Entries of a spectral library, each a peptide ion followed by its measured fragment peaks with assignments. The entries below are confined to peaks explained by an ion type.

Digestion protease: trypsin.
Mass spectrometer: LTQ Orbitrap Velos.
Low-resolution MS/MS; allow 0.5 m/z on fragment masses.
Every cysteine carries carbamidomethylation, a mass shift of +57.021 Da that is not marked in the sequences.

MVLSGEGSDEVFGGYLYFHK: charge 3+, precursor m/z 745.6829
mz: 1003.2 intensity: 999 annotation: y18++
mz: 946.7 intensity: 481 annotation: y17++
mz: 903.1 intensity: 305 annotation: y16++ or b17++
mz: 669.1 intensity: 192 annotation: y18+++
mz: 874.6 intensity: 97 annotation: y15++
mz: 809.8 intensity: 85 annotation: y14++
mz: 1052.7 intensity: 72 annotation: y19++
mz: 231.1 intensity: 36 annotation: b2
Chance of being right: 0.99

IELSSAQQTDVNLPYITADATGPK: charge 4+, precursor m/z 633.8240
mz: 760.4 intensity: 999 annotation: y8
mz: 588.3 intensity: 774 annotation: y6
mz: 659.3 intensity: 688 annotation: y7
mz: 788.0 intensity: 520 annotation: y15++
mz: 624.0 intensity: 505 annotation: y12++
mz: 730.5 intensity: 484 annotation: y14++
mz: 761.4 intensity: 404 annotation: y8 13C
mz: 838.6 intensity: 399 annotation: y16++
mz: 700.4 intensity: 361 annotation: b13++
mz: 729.3 intensity: 315 annotation: b7
mz: 601.3 intensity: 288 annotation: b6
mz: 681.1 intensity: 238 annotation: y13++
mz: 902.7 intensity: 218 annotation: y17++
mz: 873.4 intensity: 190 annotation: y9
Chance of being right: 0.99

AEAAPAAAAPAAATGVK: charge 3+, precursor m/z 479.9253
mz: 714.5 intensity: 999 annotation: y8
mz: 362.8 intensity: 885 annotation: b9++
mz: 357.9 intensity: 658 annotation: y8++
mz: 653.4 intensity: 378 annotation: b8
mz: 724.4 intensity: 275 annotation: b9
mz: 715.5 intensity: 271 annotation: y8 13C
mz: 327.3 intensity: 236 annotation: b8++
mz: 646.6 intensity: 235 annotation: b16++
mz: 619.5 intensity: 169 annotation: y15++
mz: 464.6 intensity: 128 annotation: y11++
mz: 393.4 intensity: 115 annotation: y9++
mz: 548.5 intensity: 112 annotation: y13++
mz: 582.4 intensity: 105 annotation: b7
mz: 725.4 intensity: 94 annotation: b9 13C
mz: 617.5 intensity: 93 annotation: y7
mz: 201.1 intensity: 92 annotation: b2
mz: 654.4 intensity: 83 annotation: b8 13C
mz: 546.4 intensity: 78 annotation: y6
mz: 440.2 intensity: 69 annotation: b5
mz: 404.4 intensity: 61 annotation: y4
Chance of being right: 0.99